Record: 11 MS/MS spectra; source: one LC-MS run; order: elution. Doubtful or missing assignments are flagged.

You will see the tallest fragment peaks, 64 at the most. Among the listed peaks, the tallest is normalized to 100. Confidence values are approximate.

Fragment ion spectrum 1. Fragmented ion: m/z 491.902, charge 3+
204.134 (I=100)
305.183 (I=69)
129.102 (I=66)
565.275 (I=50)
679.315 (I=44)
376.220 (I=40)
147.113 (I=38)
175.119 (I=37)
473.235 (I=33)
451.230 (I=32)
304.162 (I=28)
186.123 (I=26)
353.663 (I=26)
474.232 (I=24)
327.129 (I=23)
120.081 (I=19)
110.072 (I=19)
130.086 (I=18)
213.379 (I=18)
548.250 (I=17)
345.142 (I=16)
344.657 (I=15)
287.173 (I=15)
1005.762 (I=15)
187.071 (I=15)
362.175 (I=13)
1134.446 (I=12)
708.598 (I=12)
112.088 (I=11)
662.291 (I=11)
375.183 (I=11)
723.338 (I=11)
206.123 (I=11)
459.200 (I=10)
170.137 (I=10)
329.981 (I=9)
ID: KVHEDNANNFER selected as M+1 - 0.99
Molecular formula: C61H93N21O22; Calculated mass: 1471.6804 Da
Ion assignments: 110.072: imm(H), 112.088: imm(R-NH3), 120.081: imm(F), 175.119: y1, 304.162: y2, 353.663: b6-NH3^2+, 362.175: b6^2+, 451.230: y3, 548.250: y4-NH3, 565.275: y4, 662.291: y5-NH3, 679.315: y5, 723.338: b6

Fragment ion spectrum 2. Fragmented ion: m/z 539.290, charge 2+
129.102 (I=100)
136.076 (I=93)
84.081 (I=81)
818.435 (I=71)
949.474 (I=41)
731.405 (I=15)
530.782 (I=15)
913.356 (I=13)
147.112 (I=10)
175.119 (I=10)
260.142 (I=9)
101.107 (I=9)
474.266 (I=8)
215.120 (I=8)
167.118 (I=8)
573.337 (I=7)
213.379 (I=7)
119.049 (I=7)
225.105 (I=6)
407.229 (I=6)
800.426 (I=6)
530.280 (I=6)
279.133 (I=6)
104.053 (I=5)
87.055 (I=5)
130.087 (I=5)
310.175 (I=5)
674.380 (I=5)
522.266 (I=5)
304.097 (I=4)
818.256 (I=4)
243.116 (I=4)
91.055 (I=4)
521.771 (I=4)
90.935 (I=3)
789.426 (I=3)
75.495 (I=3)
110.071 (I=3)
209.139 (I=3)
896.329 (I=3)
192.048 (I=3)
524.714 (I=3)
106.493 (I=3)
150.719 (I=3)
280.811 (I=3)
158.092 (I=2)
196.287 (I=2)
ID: KMSGTVGVE(me)R - 0.85 or none of these - 0.15
Molecular formula: C44H80N14O15S; Calculated mass: 1076.5648 Da
Ion assignments: 84.081: imm(K-NH3), 101.107: a1, 104.053: imm(M), 158.092: y1-NH3, 175.119: y1, 243.116: b2-NH3, 260.142: b2, 474.266: y4, 530.280: prec-H2O^2+, 573.337: y5, 674.380: y6, 731.405: y7, 800.426: y8-H2O, 818.435: y8, 949.474: y9

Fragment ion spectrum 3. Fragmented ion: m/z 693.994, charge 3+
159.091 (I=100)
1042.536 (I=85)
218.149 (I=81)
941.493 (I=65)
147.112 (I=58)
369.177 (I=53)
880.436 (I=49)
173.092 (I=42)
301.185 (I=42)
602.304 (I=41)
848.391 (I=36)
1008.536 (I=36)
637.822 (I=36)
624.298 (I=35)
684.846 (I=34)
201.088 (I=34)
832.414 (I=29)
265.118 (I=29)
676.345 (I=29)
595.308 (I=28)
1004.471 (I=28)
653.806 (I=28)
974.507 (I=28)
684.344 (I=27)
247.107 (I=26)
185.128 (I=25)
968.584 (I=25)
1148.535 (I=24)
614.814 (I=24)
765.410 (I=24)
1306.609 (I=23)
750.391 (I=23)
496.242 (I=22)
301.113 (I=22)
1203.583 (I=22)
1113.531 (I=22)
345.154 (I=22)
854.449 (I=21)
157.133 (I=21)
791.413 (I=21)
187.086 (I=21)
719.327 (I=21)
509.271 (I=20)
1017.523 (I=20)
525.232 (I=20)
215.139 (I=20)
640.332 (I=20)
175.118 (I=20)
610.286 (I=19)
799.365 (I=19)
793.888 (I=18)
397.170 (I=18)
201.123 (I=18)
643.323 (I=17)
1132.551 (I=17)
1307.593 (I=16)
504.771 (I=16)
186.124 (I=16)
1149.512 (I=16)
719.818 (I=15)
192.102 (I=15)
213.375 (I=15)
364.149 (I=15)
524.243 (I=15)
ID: QGDIQVMSAGSGVSHSEFNK selected as M+2 - 0.90
Molecular formula: C86H136N26O32S; Calculated mass: 2076.9535 Da
Ion assignments: 147.112: y1, 301.113: b3, 364.149: internal SEF, 397.170: b4-NH3, 524.243: b5-H2O, 525.232: b5-NH3, 610.286: y12^2+, 624.298: y5, 653.806: y13^2+, 719.327: y14^2+, 848.391: y7, 880.436: y17-H2O^2+, 1004.471: y9, 1148.535: y11, 1306.609: y13

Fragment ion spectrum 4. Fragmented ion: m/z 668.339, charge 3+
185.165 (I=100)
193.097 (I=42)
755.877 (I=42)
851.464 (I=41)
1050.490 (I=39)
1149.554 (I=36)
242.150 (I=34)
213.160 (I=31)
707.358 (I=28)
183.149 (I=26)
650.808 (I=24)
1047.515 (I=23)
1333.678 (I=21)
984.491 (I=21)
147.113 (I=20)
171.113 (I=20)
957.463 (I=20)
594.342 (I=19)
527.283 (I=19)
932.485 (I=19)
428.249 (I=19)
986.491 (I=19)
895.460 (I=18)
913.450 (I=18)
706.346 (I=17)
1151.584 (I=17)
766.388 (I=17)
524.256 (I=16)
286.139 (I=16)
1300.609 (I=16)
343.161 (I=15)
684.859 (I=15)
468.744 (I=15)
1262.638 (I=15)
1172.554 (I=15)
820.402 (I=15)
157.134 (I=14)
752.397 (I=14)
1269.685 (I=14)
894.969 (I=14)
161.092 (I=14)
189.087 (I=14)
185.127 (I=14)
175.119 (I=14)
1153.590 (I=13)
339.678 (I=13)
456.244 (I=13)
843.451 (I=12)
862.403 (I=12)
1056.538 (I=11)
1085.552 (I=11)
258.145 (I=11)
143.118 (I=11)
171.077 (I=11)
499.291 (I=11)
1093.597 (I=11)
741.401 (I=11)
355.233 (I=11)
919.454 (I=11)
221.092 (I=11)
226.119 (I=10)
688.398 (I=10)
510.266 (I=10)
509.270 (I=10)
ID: TSEGFIALQVHSISDE(me)QK - 0.30 or TSEGFIALQVHSISD(me)EQK - 0.05 or none of these - 0.65
Ion assignments (top candidate): 147.113: y1, 161.092: a2, 171.077: b2-H2O, 189.087: b2, 258.145: y2-NH3, 684.859: y12^2+, 706.346: b7, 741.401: y13^2+, 820.402: y7, 843.451: y15^2+, 957.463: y8, 1056.538: y9

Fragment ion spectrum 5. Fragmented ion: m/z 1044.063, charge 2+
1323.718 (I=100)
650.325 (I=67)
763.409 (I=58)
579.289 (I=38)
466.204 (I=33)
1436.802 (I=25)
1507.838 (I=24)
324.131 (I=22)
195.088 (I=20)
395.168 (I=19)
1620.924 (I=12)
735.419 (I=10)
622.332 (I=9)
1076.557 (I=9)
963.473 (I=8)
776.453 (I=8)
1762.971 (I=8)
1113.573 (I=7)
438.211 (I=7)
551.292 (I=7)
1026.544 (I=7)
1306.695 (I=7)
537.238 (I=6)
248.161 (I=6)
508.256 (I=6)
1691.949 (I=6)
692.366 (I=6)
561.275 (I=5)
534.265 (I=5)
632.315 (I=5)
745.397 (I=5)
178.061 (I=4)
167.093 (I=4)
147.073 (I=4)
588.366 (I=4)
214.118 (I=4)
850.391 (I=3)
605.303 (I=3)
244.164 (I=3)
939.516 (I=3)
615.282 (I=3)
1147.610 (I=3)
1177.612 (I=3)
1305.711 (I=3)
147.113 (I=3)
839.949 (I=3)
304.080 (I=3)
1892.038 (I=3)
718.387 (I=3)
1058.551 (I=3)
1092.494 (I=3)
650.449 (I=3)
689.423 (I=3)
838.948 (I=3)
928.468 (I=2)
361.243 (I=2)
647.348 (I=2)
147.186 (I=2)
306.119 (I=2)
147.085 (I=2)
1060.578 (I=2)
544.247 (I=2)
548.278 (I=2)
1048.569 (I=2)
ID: GHEAALALPLSSYSTNLITK selected as M+1 - 0.99
Molecular formula: C93H152N24O30; Calculated mass: 2085.1106 Da
Ion assignments: 147.113: y1, 167.093: a2, 195.088: b2, 248.161: y2, 306.119: b3-H2O, 324.131: b3, 361.243: y3, 395.168: b4, 438.211: a5, 466.204: b5, 551.292: a6, 561.275: b6-H2O, 579.289: b6, 588.366: y5, 622.332: a7, 632.315: b7-H2O, 650.325: b7, 689.423: y6, 735.419: a8, 745.397: b8-H2O, 763.409: b8, 776.453: y7, 939.516: y8, 1026.544: y9, 1060.578: b11, 1113.573: y10, 1147.610: b12, 1305.711: y12-H2O, 1306.695: y12-NH3, 1323.718: y12, 1436.802: y13, 1507.838: y14, 1620.924: y15, 1691.949: y16, 1892.038: y18

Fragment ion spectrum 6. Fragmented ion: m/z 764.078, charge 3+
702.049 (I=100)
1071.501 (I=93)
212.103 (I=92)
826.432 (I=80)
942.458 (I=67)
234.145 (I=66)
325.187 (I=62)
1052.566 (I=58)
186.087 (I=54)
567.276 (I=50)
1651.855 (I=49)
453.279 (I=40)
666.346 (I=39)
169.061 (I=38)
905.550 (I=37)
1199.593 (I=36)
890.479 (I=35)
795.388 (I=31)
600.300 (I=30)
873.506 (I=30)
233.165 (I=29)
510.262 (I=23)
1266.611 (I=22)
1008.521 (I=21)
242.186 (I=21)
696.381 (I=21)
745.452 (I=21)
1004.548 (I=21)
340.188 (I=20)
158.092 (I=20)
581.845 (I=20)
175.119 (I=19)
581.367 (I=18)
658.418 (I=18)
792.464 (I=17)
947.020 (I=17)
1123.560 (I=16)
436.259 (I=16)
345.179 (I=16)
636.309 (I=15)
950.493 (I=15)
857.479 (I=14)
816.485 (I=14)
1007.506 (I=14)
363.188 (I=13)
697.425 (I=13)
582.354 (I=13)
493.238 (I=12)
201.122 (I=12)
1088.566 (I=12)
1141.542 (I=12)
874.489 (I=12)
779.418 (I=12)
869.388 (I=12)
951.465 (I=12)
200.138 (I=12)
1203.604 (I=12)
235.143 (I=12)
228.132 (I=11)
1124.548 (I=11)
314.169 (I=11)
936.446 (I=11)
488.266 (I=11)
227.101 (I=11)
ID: ANPNLKPELLKEFEVGFESK selected as M+1 - 0.98
Molecular formula: C105H165N25O32; Calculated mass: 2288.2052 Da
Ion assignments: 158.092: a2, 169.061: b2-NH3, 186.087: b2, 200.138: internal NL-CO, 212.103: internal NP, 227.101: internal PE, 228.132: internal NL, 234.145: y2, 242.186: internal LK, 325.187: internal PNL, 340.188: internal PEL, 345.179: y3-H2O, 363.188: y3, 453.279: internal PNLK, 493.238: b5-NH3, 510.262: b5, 567.276: y5, 581.367: internal PELLK, 600.300: y10^2+, 666.346: y6, 702.049: y18^3+, 795.388: y7, 826.432: y14^2+, 890.479: b16^2+, 942.458: y8, 947.020: y16^2+, 1052.566: y18^2+, 1071.501: y9, 1199.593: y10, 1651.855: y14

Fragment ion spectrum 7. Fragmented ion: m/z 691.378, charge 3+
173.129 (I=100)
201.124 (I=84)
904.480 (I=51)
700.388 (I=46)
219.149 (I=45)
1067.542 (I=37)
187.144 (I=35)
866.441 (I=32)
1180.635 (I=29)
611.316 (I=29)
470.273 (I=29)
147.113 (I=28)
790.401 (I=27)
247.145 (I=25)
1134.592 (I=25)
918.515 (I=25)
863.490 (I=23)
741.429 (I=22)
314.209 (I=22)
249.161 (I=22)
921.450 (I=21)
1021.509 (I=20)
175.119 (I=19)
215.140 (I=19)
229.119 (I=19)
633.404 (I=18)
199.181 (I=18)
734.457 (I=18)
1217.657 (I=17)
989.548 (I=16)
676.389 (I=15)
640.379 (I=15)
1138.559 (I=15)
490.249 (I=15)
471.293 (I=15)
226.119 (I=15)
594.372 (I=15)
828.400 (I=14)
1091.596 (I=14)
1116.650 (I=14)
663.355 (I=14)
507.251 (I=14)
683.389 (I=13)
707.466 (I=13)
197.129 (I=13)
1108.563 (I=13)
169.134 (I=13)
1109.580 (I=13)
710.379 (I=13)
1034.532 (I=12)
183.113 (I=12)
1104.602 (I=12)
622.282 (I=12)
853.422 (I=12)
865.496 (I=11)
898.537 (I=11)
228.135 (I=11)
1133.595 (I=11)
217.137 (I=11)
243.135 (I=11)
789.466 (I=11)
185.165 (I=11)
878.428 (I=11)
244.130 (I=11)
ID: KFLSGEGFIEVETPYLIK selected as M+2 - 0.80 or none of these - 0.20
Ion assignments: 147.113: y1, 187.144: y3^2+, 633.404: y5, 676.389: y11^2+, 734.457: y6, 863.490: y7, 866.441: b8, 1091.596: y9, 1108.563: b10

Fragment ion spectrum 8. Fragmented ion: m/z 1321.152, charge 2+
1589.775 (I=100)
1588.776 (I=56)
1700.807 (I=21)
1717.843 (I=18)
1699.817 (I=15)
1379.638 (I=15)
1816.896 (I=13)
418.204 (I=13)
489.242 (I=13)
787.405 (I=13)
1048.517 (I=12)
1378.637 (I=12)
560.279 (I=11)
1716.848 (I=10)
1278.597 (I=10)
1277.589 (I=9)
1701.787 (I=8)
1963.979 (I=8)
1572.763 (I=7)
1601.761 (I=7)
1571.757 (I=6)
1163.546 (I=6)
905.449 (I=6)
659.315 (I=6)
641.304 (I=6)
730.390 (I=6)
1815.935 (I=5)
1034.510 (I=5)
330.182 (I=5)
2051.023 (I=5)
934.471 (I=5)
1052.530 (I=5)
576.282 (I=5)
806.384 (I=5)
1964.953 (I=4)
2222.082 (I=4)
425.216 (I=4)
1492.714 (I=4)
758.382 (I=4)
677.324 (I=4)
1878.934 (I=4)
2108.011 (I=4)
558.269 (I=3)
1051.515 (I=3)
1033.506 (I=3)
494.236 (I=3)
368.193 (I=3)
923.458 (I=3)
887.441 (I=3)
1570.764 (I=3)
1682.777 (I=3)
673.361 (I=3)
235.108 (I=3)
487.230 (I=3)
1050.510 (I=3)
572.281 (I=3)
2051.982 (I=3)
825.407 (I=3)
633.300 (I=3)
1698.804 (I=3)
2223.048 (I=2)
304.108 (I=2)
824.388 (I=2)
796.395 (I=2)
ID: FSLAGGGSFVQPLTNDNFGGLAAGGER selected as M+2 - 0.99
Molecular formula: C116H175N33O38; Calculated mass: 2638.2776 Da
Ion assignments: 235.108: b2, 330.182: b3-H2O, 418.204: y4, 489.242: y5, 560.279: y6, 572.281: b7-H2O, 659.315: b8-H2O, 673.361: y7, 677.324: b8, 730.390: y8, 787.405: y9, 796.395: a9, 806.384: b9-H2O, 824.388: b9, 905.449: b10-H2O, 923.458: b10, 934.471: y10, 1033.506: b11-H2O, 1034.510: b11-H2O isotope, 1048.517: y11, 1051.515: b11, 1163.546: y12, 1277.589: y13, 1278.597: y13 isotope, 1378.637: y14, 1379.638: y14 isotope, 1570.764: y16-H2O, 1571.757: y16-NH3, 1572.763: y16-NH3 isotope, 1588.776: y16, 1589.775: y16 isotope, 1698.804: y17-H2O, 1699.817: y17-NH3, 1700.807: y17-NH3 isotope, 1716.848: y17, 1717.843: y17 isotope, 2222.082: b23

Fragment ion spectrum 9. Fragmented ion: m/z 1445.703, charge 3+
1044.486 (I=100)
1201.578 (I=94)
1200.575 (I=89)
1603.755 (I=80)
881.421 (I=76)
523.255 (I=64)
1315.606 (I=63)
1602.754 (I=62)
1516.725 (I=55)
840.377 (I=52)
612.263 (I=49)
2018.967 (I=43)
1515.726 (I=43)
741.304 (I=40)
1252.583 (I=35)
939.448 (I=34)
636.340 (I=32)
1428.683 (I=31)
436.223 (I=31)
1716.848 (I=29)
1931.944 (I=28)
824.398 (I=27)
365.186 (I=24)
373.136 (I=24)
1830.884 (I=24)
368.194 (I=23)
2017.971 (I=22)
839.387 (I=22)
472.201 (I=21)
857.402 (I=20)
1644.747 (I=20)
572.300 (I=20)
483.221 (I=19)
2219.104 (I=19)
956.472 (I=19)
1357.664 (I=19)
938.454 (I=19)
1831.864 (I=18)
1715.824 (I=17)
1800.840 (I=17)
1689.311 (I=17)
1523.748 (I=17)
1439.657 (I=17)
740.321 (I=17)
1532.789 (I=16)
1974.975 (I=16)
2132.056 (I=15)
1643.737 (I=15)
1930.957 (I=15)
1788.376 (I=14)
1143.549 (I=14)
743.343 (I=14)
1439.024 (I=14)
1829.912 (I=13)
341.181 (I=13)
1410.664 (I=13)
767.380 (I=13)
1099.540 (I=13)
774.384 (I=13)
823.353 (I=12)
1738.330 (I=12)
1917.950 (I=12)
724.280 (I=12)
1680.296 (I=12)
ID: AVSNISEATGEVLADSGSPEAVVSEEEKFSLDFYM(ox)DRIPK selected as M+2 - 0.45 or none of these - 0.55
Ion assignments: 572.300: b6, 774.384: y12^2+, 1200.575: y9, 1201.578: y20-NH3^2+, 1357.664: y23-H2O^2+, 1439.024: prec-H2O^3+, 1689.311: b33-H2O^2+

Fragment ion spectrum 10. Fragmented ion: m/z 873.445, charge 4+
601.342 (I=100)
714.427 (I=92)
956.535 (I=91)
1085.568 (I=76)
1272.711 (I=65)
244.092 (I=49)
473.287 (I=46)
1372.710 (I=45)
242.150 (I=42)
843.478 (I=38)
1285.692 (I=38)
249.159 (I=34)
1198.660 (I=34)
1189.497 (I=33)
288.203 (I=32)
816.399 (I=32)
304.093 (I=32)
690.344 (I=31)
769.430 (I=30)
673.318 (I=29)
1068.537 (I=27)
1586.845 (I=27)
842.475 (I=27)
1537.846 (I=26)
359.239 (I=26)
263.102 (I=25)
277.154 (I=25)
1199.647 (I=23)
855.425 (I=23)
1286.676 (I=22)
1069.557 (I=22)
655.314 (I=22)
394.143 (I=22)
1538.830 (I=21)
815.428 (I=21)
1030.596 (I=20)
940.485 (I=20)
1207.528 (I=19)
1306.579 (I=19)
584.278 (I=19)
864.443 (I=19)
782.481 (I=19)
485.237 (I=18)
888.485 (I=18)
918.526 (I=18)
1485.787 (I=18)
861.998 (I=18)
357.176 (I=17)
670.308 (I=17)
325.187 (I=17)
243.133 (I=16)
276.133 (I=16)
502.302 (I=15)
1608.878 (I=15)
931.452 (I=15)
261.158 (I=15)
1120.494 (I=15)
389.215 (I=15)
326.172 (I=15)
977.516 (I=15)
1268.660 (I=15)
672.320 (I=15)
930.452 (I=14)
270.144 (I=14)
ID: LYENGLGDEESVDQLQITLSSIENQLQNALR selected as M+1 - 0.95
Molecular formula: C148H241N41O56; Calculated mass: 3488.7271 Da
Ion assignments: 242.150: internal QL, 243.133: internal IE, 244.092: internal EN, 249.159: a2, 277.154: b2, 288.203: y2, 357.176: internal DQL, 359.239: y3, 473.287: y4, 485.237: internal DQLQ, 601.342: y5, 673.318: b6-NH3, 690.344: b6, 714.427: y6, 842.475: y7, 843.478: y7 isotope, 956.535: y8, 1068.537: y9-NH3, 1085.568: y9, 1120.494: b10, 1189.497: b11-H2O, 1198.660: y10, 1207.528: b11, 1268.660: y11-NH3, 1285.692: y11, 1306.579: b12, 1372.710: y12, 1485.787: y13, 1586.845: y14

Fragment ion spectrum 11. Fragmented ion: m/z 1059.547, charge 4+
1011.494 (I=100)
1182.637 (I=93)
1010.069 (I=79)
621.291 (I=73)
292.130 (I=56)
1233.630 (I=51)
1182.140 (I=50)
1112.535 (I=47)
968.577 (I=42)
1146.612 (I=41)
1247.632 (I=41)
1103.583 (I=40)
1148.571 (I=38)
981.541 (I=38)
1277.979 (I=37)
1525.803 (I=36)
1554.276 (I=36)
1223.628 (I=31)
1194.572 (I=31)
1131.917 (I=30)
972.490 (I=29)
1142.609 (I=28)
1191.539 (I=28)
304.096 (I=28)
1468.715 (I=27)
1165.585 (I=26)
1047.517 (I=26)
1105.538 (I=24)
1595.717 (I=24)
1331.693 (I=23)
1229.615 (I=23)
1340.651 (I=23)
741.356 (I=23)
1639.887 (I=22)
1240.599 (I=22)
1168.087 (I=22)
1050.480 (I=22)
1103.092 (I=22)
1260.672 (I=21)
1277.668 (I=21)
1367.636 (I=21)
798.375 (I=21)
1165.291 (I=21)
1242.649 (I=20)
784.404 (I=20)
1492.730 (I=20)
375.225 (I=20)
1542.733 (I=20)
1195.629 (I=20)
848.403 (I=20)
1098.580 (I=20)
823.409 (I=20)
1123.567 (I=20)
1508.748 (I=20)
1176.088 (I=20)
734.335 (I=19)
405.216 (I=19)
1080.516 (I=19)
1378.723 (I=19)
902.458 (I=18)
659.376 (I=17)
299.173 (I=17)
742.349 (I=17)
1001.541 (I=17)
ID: GAYLYDEDGNRLIDYIASWGPLILGHAYEPVINAVIDK selected as M+1 - 0.90
Molecular formula: C196H293N47O58; Calculated mass: 4233.1423 Da
Ion assignments: 292.130: b3, 299.173: internal INA, 375.225: y3, 405.216: b4, 659.376: y6, 798.375: b14^2+, 968.577: y9, 981.541: y18^2+, 1001.541: y19-NH3^2+, 1010.069: y19^2+, 1103.092: y20^2+, 1146.612: y21^2+, 1182.140: y22^2+, 1182.637: y22^2+ isotope, 1242.649: y11-H2O, 1260.672: y11, 1367.636: b12, 1508.748: y14-NH3, 1525.803: y14, 1595.717: b14

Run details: The material is from Maribacter sp. MAR_2009_72. The study asks how particle-associated Maribacter strains degrade laminarin without a canonical polysaccharide utilization locus. Maribacter sp. MAR_2009_72 was grown on limiting casamino acids alone or with added laminarin, glucose or galactose, in triplicate cultures, and whole-cell proteomes were compared. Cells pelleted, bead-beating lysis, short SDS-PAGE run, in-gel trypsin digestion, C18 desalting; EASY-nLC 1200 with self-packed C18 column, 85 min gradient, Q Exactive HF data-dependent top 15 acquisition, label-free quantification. Experimental condition: strain: MAR_2009_72 (DSM 29384); material: cells; medium: HaHa_100V with 0.3 g/L casamino acids; treatment: galactose; dose: 2 g/L; time: harvest at OD600 0.25. The protease here was trypsin. Instrument: Q Exactive HF; fragmentation: HCD.